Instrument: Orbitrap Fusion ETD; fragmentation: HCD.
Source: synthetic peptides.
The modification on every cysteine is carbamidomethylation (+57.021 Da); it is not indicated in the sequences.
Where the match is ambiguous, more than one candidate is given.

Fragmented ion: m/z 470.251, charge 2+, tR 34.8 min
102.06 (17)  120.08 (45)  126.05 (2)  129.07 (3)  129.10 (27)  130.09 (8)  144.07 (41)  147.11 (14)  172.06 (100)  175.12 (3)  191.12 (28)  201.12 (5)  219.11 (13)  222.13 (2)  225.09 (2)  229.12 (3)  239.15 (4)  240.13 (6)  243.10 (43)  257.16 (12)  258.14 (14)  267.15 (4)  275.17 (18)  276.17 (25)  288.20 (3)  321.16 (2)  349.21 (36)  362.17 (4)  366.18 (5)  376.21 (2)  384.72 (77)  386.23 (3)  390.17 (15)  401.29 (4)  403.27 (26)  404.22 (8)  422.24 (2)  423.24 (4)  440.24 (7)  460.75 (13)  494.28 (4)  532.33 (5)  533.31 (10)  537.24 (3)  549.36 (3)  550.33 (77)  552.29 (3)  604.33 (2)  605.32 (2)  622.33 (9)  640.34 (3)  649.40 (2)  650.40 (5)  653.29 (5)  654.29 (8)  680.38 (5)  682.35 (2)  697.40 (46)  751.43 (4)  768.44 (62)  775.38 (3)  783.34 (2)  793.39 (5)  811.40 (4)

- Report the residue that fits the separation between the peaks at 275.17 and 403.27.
  Delta = 128.10; match: lysine (K) (residue mass 128.09).

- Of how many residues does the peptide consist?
  It has 7 residues.

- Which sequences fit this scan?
  (+42.01)-EAFFKQK
Confidence: 90%

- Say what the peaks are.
  - 172.06: b1
- 550.33: y4
- 384.72: y6^2
- 768.44: y6
- 697.40: y5
- 120.08: Imm-F
- 243.10: b2
- 144.07: a1
- 349.21: y5^2
- 191.12: int(AF-28)
- 129.10: y1-18
- 403.27: y3
- 276.17: int(FK)
- 275.17: y2
- 102.06: Imm-E
- 390.17: b3
- 147.11: y1
- 258.14: y2-17
- 219.11: int(AF)
- 257.16: y2-18
- 533.31: y4-17
- 130.09: y1-17
- 532.33: y4-18
- 680.38: y5-17
- 366.18: int(AFF)
- 793.39: b6
- 362.17: a3
- 494.28: int(AFFK)
- 423.24: int(FFK)
- 537.24: b4
- 775.38: b6-18
- 376.21: y6-17^2
- 225.09: b2-18

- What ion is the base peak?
  That peak, m/z 172.06, is b1: the first residue (E), charge 1+.